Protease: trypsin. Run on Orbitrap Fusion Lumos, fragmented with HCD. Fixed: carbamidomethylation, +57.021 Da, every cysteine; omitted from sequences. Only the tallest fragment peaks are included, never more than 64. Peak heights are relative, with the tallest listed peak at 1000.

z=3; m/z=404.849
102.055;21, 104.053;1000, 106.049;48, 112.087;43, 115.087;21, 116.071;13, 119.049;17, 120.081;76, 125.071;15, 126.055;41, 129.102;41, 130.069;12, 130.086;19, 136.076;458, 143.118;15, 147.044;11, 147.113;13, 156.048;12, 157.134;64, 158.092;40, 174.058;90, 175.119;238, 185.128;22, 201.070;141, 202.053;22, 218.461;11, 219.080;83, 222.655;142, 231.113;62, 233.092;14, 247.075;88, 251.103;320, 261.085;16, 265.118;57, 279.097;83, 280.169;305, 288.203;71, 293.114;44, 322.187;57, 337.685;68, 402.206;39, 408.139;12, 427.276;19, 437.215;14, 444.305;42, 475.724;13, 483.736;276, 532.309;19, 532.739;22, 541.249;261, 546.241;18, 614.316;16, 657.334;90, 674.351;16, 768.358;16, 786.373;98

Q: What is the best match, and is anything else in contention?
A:
1. MDYEDDRLR, 99%

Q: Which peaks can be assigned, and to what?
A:
| m/z | ion |
|---|---|
| 102.055 | imm(E) |
| 104.053 | imm(M) |
| 112.087 | imm(R-NH3) |
| 136.076 | imm(Y) |
| 158.092 | y1-NH3 |
| 175.119 | y1 |
| 219.080 | a2 |
| 222.655 | y3²⁺ |
| 247.075 | b2 |
| 251.103 | internal DY-CO |
| 265.118 | internal YE-CO |
| 279.097 | internal DY |
| 280.169 | y4²⁺ |
| 288.203 | y2 |
| 293.114 | internal YE |
| 337.685 | y5²⁺ |
| 402.206 | y6²⁺ |
| 408.139 | internal DYE |
| 427.276 | y3-NH3 |
| 444.305 | y3 |
| 483.736 | y7²⁺ |
| 532.739 | y8-NH3²⁺ |
| 541.249 | y8²⁺ |
| 657.334 | y5-NH3 |
| 674.351 | y5 |
| 786.373 | y6-NH3 |

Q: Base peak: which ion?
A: The m/z 104.053 peak is imm(M), meaning the immonium ion of methionine.

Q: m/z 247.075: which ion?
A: m/z 247.075 is identified as b2, representing the first 2 residues (MD), charge 1+.